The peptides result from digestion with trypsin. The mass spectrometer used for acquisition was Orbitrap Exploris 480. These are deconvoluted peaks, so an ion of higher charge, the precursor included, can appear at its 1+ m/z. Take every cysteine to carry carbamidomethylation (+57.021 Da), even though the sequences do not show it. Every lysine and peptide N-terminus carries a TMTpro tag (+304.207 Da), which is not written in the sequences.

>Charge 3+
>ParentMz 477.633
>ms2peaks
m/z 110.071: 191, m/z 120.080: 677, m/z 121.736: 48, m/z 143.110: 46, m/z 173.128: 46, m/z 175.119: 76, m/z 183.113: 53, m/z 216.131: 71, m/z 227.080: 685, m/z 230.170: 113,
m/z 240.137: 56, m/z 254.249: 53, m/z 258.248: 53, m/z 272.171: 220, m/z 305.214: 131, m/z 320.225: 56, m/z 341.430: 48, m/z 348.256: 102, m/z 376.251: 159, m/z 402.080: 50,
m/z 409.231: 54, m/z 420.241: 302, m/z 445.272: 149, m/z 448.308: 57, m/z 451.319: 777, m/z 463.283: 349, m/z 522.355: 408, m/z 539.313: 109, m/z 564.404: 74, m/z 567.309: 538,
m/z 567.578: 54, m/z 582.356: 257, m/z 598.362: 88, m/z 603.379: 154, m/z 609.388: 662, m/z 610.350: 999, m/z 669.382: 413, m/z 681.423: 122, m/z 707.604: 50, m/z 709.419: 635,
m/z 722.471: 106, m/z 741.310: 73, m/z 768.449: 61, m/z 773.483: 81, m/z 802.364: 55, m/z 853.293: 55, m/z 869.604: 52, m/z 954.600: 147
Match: ASFVLSAK (99%)
Mods: only the fixed ones
Calculated mass: 1429.8790 Da
Matched intensity: 56%
Bonds covered: 7 of 7
Measured neutral mass: 1429.877 Da
Stretches of unproven order: none
Fragment matches:
mz,ion
120.080,Imm-F
305.214,tag ion
348.256,a1
376.251,b1
445.272,b2-H2O
451.319,y1
463.283,b2
522.355,y2
582.356,a3
609.388,y3
610.350,b3
681.423,a4
709.419,b4
722.471,y4